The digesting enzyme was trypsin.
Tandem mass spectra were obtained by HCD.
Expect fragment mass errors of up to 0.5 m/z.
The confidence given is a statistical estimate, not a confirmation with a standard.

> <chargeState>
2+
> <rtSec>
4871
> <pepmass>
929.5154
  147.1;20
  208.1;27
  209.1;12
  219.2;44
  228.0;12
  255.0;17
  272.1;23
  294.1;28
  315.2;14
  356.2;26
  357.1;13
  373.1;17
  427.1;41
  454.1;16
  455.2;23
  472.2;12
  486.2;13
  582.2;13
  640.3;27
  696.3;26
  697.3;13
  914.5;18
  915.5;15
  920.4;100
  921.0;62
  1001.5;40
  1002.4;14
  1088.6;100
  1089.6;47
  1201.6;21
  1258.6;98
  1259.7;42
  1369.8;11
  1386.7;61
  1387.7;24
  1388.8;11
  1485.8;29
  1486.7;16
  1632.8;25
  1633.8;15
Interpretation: QPFVQGLSSFAPITLPR
Match probability: 99%
Monoisotopic mass: 1857.0149 Da | Precursor error: +0.7 ppm | Matched intensity: 76% | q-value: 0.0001 | Residues whose order the peaks leave open: Q1-P2, F10-A11, P12-I13, T14-L15, P16-R17
Marked peaks:
ion	m/z
b2-H2O+	208.1
y2-NH3+	255.0
y2+	272.1
b3-NH3+	356.2
b3+	373.1
b4-H2O+	454.1
b4-NH3+	455.2
b4+	472.2
y4+	486.2
b5-H2O+	582.2
b6-NH3+	640.3
y6+	696.3
y6+ iso1	697.3
y8+	914.5
parent-H2O++	920.4
y9+	1001.5
y9+ iso1	1002.4
y10+	1088.6
y10+ iso1	1089.6
y11+	1201.6
y12+	1258.6
y12+ iso1	1259.7
y13+	1386.7
y13+ iso1	1387.7
y14+	1485.8
y14+ iso1	1486.7
y15+	1632.8
y15+ iso1	1633.8